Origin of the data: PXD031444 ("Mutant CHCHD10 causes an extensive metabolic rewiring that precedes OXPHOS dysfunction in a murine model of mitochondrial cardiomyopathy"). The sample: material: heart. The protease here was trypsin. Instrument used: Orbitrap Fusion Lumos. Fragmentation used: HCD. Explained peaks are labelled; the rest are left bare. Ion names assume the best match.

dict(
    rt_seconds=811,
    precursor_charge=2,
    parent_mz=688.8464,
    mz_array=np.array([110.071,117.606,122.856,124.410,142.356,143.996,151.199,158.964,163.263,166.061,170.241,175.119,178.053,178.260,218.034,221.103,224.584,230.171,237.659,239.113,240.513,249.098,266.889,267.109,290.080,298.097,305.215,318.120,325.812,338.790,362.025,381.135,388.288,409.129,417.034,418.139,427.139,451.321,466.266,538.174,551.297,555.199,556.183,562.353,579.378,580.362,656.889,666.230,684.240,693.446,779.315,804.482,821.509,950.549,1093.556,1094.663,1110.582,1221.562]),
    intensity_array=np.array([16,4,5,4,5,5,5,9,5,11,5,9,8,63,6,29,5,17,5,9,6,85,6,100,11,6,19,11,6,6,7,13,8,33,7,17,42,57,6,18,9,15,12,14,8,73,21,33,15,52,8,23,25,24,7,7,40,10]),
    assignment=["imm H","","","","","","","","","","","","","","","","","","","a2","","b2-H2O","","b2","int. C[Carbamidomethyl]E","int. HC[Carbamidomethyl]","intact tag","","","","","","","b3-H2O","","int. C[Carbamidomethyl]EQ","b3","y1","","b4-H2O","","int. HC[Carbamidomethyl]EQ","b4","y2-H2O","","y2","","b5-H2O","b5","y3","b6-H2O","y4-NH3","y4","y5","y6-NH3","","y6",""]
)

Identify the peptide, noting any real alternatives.
1. EHC[Carbamidomethyl]EQLEK[TMTpro] (0.99)

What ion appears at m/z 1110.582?
The peak at m/z 1110.582 belongs to y6, i.e. the last 6 residues (CEQLEK), charge 1+.